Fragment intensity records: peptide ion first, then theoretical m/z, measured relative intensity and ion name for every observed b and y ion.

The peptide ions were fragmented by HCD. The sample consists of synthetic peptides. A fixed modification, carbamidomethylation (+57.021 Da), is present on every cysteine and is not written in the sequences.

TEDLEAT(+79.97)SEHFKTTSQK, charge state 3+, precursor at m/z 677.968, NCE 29
147.1128 140 y1
231.0975 819 b2
275.1714 40 y2
346.1245 729 b3
362.2034 70 y3
459.2086 80 b4
463.2511 50 y4
488.7642 70 y8^2
564.2988 130 y5
596.8015 120 y10^2
687.3085 50 y11^2
692.3937 100 y6
722.8270 150 y12^2
787.3483 180 y13^2
839.4622 110 y7
843.8904 539 y14^2
901.4038 999 y15^2
965.9251 70 y16^2
976.5211 50 y8
1192.5957 50 y10

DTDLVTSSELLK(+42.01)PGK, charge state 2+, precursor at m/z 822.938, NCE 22
147.1128 60 y1
301.1870 999 y3
332.1089 120 b3
445.1929 220 b4
471.2926 320 y4
544.2613 230 b5
584.3766 70 y5
645.3090 50 b6
697.4607 50 y6
732.3410 20 b7
826.5033 60 y7
913.5353 100 y8
948.4156 20 b9
1000.5673 160 y9
1061.4998 120 b10
1101.6150 569 y10
1174.5837 180 b11
1200.6835 230 y11
1344.6893 330 b12
1498.7635 20 b14

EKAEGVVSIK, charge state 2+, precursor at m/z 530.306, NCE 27
147.1128 160 y1
258.1448 70 b2
260.1969 50 y2
329.1819 120 b3
347.2289 160 y3
446.2973 130 y4
458.2245 30 b4
465.7846 250 y9^2
545.3657 40 y5
602.3872 350 y6
614.3144 10 b6
731.4298 290 y7
800.4149 30 b8
802.4669 999 y8
913.4989 40 b9
930.5618 10 y9

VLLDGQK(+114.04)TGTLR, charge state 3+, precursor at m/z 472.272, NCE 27
175.1190 40 y1
213.1598 310 b2
288.2030 20 y2
326.2438 20 b3
389.2507 30 y3
395.2325 50 y6^2
441.2708 10 b4
446.2722 200 y4
459.2618 30 y7^2
487.7725 240 y8^2
545.2860 340 y9^2
547.3198 300 y5
564.3064 10 b10^2
601.8280 999 y10^2
658.3701 300 y11^2
789.4577 130 y6
917.5163 10 y7
974.5378 60 y8
1089.5647 50 y9

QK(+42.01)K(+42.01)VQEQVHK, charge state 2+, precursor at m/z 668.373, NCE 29
147.1128 240 y1
284.1717 759 y2
299.1714 679 b2
383.2401 250 y3
469.2769 230 b3
511.2987 220 y4
519.2905 240 y8^2
568.3453 110 b4
595.3198 360 b9^2
604.3433 220 y9^2
640.3413 430 y5
768.3999 869 y6
867.4683 999 y7
1037.5739 919 y8
1052.5735 50 b8

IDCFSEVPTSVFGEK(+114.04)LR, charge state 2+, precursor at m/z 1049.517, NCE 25
175.1190 10 y1
389.1489 50 b3
530.3409 20 y3
536.2173 30 b4
623.2494 40 b5
624.3408 10 y10^2
716.4050 50 y5
752.2920 90 b6
851.3604 150 b7
863.4734 80 y6
935.4618 20 y15^2
962.5418 30 y7
992.9753 10 y16^2
1150.6215 20 y9
1247.6743 999 y10
1346.7427 110 y11
1475.7853 40 y12
1562.8173 50 y13
1709.8857 10 y14

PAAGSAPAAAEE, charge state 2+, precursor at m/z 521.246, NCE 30
148.0604 999 y1
169.0972 111 b2
240.1343 234 b3
277.1030 308 y2
297.1557 111 b4
348.1401 74 y3
384.1878 136 b5
455.2249 530 b6
552.2776 74 b7
587.2672 197 y6
623.3148 542 b8
694.3519 839 b9
765.3890 592 b10
894.4316 234 b11